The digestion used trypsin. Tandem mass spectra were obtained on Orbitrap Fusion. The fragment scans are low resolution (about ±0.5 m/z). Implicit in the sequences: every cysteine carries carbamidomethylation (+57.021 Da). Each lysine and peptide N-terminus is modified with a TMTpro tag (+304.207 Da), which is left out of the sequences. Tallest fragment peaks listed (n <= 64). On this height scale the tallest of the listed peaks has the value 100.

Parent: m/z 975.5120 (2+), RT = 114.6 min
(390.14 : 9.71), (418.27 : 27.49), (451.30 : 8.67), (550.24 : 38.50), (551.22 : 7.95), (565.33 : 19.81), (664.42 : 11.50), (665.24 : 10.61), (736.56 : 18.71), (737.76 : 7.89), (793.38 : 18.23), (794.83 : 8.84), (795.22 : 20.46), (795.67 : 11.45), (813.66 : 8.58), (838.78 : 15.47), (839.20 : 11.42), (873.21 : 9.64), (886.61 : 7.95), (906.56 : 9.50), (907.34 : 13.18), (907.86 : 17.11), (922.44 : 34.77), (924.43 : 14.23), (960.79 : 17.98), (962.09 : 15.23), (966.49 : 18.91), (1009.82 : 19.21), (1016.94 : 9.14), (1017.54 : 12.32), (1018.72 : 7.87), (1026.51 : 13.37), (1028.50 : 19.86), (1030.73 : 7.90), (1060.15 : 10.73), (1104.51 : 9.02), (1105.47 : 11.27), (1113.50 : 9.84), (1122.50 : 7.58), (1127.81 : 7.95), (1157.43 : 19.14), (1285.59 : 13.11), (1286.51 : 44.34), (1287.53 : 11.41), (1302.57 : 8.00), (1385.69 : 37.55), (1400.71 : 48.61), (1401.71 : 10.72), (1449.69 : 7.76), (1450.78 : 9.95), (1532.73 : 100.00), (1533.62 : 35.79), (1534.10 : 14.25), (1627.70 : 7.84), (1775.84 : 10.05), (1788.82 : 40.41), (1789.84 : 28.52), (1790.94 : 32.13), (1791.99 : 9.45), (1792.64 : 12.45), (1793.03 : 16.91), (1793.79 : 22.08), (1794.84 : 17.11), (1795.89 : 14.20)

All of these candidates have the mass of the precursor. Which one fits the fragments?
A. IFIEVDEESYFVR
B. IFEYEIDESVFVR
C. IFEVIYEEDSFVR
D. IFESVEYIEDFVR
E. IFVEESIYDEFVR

Candidate E: IFVEESIYDEFVR. Matched fragment ions of the b and y series: 6 for A, 6 for B, 8 for C, 9 for D and 17 for E.

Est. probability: 99%
Interpreted peaks: 550.24 [y4], 1028.50 [y8], 1157.43 [y9], 1286.51 [y10], 1385.69 [y11], 1532.73 [y12], 418.27 [b1], 565.33 [b2], 664.42 [b3], 793.38 [b4], 922.44 [b5], 1122.50 [b7], 1285.59 [b8], 1400.71 [b9], 1775.84 [b12], 924.43 [y7-NH3], 1104.51 [b7-H2O], 390.14 [a1], 966.49 [p-H2O^2], 551.22 [y4+i], 1287.53 [y10+i], 1401.71 [b9+i], 1533.62 [y12+i]